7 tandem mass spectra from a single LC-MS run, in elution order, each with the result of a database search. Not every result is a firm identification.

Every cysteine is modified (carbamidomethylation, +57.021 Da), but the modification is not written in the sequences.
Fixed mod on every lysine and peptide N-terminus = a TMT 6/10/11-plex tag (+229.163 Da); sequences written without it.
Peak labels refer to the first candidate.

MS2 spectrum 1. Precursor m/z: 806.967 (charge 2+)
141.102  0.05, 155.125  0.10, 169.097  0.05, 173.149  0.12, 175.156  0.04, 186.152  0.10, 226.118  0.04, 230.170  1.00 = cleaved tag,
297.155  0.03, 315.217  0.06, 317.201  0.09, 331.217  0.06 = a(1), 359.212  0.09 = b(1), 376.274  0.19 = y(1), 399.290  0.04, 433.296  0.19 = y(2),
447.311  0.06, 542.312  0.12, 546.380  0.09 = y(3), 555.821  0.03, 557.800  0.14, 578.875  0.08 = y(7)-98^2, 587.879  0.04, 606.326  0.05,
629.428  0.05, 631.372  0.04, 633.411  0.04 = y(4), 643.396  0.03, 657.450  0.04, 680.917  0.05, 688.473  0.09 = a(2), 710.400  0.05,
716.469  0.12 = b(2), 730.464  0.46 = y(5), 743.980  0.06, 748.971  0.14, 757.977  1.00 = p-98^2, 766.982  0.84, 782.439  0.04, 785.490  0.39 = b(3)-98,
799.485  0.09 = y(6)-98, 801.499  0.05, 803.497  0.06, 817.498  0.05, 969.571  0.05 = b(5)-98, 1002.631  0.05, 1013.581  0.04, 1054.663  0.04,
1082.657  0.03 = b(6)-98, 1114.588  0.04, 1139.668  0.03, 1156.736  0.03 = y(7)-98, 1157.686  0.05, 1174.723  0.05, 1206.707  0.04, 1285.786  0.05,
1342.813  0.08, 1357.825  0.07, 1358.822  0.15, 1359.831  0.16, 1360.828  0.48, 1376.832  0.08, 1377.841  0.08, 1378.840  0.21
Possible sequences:
* EKS(ph)PSLGK (very strong)
Protein's organism: Homo sapiens | Order not fixed by the main ion series: none

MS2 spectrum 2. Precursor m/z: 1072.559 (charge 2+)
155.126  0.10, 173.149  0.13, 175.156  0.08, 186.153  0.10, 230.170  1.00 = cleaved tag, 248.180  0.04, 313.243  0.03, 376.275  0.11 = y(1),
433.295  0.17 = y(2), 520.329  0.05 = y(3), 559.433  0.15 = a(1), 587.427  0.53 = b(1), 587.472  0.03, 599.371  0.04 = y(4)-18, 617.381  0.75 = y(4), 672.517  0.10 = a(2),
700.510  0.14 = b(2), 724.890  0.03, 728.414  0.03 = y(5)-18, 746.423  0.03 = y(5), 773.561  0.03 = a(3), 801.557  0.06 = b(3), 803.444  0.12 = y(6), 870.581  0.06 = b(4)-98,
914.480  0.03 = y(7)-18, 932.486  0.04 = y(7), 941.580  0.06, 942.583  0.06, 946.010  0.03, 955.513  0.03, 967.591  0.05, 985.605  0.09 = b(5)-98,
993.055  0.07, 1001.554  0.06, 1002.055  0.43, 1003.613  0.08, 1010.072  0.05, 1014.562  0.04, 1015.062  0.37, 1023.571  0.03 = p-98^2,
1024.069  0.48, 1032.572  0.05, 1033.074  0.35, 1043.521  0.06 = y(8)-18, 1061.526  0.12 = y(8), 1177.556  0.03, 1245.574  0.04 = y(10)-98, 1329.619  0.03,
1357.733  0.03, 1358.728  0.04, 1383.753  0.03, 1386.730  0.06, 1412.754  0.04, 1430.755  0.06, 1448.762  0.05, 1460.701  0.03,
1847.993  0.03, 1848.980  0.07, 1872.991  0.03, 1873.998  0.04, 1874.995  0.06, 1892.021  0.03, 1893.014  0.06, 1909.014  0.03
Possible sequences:
* KLTS(ph)DEEGEPSGK (very strong)
Protein's organism: Homo sapiens | Order not fixed by the main ion series: S4-D5

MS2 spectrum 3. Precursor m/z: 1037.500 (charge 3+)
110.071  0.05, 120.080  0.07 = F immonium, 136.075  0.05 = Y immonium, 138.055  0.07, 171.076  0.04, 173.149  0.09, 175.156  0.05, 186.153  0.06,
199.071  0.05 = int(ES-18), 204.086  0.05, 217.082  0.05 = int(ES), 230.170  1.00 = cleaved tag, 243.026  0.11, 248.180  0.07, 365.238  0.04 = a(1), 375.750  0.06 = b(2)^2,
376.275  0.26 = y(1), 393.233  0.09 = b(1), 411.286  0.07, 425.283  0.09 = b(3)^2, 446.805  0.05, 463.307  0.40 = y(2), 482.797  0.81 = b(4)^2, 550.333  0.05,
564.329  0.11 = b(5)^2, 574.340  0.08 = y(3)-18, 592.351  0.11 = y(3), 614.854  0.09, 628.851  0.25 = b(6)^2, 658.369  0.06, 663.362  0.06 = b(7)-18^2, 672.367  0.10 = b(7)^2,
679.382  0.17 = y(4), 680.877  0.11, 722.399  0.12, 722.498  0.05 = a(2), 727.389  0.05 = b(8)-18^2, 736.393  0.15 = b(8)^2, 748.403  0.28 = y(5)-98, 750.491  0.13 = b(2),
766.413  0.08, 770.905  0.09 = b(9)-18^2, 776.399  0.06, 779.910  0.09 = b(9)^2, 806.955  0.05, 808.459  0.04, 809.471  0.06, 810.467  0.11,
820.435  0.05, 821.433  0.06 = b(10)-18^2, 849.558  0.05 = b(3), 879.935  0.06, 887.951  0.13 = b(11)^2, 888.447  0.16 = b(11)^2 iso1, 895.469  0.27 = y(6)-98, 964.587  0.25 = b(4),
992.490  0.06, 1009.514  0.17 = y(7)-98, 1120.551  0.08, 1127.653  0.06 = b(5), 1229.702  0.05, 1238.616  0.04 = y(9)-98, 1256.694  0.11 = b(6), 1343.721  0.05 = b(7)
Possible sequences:
* YKVDYESQSTDTQNFS(ph)SESK (strong)
Protein's organism: Homo sapiens | Order not fixed by the main ion series: T10-D11, T12-S16

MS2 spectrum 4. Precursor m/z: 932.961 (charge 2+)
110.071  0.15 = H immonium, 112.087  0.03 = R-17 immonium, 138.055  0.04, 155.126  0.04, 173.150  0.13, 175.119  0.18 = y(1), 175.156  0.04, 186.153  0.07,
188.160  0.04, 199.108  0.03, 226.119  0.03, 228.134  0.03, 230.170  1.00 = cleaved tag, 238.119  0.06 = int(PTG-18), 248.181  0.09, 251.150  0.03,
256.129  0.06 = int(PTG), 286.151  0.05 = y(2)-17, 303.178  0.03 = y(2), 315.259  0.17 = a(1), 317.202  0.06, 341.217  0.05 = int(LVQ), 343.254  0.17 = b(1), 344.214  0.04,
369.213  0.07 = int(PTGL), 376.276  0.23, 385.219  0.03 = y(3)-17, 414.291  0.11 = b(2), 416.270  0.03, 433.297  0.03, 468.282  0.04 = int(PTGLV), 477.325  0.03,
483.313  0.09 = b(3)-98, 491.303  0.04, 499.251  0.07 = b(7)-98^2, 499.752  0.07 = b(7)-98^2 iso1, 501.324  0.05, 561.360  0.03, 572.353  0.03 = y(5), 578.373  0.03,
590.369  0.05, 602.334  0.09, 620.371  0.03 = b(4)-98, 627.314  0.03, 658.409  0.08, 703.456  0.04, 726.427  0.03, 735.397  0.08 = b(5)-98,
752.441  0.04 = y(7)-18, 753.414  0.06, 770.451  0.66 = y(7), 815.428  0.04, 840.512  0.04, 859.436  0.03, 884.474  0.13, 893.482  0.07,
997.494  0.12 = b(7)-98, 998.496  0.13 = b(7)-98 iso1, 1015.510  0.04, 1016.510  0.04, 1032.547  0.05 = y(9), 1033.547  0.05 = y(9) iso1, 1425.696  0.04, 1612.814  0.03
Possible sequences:
* IAS(ph)HDFDPTGLVQR (very strong)
Protein's organism: Homo sapiens | Order not fixed by the main ion series: S3-D5, F6-D7, P8-T9, G10-V12

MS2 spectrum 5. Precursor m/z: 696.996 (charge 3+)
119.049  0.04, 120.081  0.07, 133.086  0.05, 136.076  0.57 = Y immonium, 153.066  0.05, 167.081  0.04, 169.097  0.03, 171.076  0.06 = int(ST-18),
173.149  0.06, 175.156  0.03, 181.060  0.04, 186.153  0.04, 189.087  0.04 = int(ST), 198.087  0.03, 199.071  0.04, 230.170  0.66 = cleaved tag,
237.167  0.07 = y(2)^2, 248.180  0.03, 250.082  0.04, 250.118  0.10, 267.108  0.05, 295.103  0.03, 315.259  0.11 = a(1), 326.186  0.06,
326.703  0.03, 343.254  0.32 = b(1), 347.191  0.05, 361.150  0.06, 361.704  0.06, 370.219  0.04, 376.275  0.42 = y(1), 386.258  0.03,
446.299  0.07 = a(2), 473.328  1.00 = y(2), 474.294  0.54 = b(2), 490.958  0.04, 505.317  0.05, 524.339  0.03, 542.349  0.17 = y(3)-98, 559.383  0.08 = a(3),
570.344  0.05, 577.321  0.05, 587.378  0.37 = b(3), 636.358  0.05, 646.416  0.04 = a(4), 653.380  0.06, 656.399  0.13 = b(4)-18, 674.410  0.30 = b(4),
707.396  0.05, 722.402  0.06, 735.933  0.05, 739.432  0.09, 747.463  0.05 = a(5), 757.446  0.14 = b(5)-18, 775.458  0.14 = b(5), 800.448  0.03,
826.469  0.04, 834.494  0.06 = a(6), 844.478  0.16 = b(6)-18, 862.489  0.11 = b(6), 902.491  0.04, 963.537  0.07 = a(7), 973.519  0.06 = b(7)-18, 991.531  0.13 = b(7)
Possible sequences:
* LMLSTSEYS(ph)QS(ph)PK (moderate)
* LMLSTSEY(ph)SQS(ph)PK (very weak)
The doubt is over which residue is modified.
Protein's organism: Homo sapiens

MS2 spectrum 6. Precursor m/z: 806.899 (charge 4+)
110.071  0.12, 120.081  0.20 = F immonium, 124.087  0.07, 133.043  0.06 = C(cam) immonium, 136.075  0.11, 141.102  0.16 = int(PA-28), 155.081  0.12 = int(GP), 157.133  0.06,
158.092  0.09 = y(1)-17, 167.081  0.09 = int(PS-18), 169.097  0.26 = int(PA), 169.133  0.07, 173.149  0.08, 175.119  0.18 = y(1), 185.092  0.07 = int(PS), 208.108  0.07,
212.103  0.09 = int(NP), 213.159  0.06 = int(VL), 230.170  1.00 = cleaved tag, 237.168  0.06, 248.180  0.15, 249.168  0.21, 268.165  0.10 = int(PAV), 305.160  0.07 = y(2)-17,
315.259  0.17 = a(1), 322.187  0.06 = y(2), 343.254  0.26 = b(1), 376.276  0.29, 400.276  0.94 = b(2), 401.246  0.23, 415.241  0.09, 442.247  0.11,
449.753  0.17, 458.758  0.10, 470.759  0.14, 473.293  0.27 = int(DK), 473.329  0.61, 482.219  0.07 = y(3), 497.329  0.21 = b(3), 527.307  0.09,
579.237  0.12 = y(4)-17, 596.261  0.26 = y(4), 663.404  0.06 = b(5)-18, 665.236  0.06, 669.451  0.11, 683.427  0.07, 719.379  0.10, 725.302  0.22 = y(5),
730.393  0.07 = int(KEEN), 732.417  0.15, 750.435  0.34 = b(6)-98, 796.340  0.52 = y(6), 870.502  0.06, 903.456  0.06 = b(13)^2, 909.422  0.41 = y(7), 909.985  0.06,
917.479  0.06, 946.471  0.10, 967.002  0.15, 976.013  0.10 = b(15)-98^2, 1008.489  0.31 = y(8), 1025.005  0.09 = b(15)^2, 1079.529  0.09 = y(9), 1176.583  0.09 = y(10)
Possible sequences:
* IGPPSS(ph)PSATDKEENPAVLAENCFR (weak)
* IGPPS(ph)SPSATDKEENPAVLAENCFR (very weak)
* IGPPSSPS(ph)ATDKEENPAVLAENCFR (very weak)
* IGPPSSPSAT(ph)DKEENPAVLAENCFR (very weak)
The doubt is over which residue is modified.
Protein's organism: Homo sapiens

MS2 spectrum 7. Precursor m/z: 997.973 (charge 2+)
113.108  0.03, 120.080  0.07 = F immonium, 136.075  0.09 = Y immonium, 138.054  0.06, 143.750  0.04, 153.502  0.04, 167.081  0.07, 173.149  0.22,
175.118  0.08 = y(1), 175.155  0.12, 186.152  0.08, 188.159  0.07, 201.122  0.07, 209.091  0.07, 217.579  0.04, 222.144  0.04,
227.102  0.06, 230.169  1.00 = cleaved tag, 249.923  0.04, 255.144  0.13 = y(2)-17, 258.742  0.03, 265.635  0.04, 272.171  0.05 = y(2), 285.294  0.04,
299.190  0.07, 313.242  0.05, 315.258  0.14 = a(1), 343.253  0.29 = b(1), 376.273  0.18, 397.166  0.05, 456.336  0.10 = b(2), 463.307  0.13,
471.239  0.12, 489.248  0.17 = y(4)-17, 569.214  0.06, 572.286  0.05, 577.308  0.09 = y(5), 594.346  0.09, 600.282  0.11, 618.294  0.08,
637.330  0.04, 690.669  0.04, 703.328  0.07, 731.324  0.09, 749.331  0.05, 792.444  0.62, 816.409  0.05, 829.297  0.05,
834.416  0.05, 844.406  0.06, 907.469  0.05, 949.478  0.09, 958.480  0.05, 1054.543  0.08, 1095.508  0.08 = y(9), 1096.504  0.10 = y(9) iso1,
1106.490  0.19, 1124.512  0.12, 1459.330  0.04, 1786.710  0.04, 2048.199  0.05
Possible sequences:
* LLYNS(ph)PEYEASFPR (weak)
* LLY(ph)NSPEYEASFPR (very weak)
The doubt is over which residue is modified.
Protein's organism: Homo sapiens

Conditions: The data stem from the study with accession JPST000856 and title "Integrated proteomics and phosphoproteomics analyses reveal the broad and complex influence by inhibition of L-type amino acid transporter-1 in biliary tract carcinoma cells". Biological source: Homo sapiens. Sample conditions: strain: HuCCT1; material: biliary tract cancer cells; extract: IMAC phosphopeptide enrichment. The digesting enzyme was trypsin. The experiment used Q Exactive as its mass spectrometer.